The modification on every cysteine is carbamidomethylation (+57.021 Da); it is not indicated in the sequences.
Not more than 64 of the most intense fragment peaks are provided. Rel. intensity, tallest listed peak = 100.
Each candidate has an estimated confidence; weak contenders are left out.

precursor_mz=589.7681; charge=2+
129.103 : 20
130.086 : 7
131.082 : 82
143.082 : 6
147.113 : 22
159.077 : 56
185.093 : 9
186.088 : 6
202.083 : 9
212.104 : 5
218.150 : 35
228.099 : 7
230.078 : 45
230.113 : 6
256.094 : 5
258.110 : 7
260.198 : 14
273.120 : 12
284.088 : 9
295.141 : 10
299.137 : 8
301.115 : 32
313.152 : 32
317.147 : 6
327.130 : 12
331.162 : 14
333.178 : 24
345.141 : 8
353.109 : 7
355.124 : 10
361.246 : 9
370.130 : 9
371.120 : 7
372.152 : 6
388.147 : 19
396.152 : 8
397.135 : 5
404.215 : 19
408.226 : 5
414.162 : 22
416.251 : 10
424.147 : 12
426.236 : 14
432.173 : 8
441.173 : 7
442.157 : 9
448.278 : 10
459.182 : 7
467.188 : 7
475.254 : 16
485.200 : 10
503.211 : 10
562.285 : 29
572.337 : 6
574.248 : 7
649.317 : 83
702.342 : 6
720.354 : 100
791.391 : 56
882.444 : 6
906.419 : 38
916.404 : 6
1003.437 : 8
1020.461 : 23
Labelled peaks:
129.103 y1-H2O
130.086 y1-NH3
131.082 a2
143.082 int AA
147.113 y1
159.077 b2
186.088 int AN
202.083 int ND-CO
212.104 int AAS-H2O
218.150 y2
230.078 int ND
230.113 int AAS
256.094 b3-NH3
258.110 int DAA
273.120 b3
301.115 int AND
317.147 int AASS
333.178 y3
345.141 int DAAS
371.120 b4-NH3
372.152 int ANDA
388.147 b4
404.215 y4
441.173 b5-H2O
442.157 b5-NH3
459.182 b5
475.254 y5
562.285 y6
649.317 y7
702.342 y8-H2O
720.354 y8
791.391 y9
906.419 y10
1003.437 y11-NH3
1020.461 y11
Suggested sequence: SANDAASSAADAK
Posterior probability: 99%
Modified residues: none
Elemental formula: C45H75N15O22
Calculated mass: 1177.5211 Da
Error: +0.5 ppm
Explained intensity: 73%
Bond coverage: 11 of 12
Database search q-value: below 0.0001
Order taken from the database: S1-A2

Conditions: The biological source of the sample is Bombyx mori. Recorded for this sample: material: whole animal; time: pupa, day 3 post-pupation; stage: pupa. The enzyme used for digestion was trypsin. Instrument used: Orbitrap Exploris 480. Fragmentation used: HCD.